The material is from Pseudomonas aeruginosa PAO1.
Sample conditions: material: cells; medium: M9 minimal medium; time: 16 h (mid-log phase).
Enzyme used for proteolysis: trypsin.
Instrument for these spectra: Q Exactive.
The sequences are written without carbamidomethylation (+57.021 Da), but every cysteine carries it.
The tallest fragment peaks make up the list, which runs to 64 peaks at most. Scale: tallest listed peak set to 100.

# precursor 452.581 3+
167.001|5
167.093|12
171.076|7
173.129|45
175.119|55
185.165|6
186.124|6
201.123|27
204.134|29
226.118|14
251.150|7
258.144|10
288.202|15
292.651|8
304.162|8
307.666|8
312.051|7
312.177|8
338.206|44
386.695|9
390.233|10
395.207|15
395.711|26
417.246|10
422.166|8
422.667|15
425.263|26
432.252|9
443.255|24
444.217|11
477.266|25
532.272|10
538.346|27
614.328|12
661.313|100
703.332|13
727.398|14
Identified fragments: {"y2-H2O": 186.124, "y2": 204.134, "y6++": 307.666, "y4": 390.233, "y5": 477.266, "y6": 614.328}
Suggested sequence: TDKNGIIHSSVGK, 90%
Molecular formula: C57H98N18O20
Matched intensity: 13%
Bonds covered: 4 of 12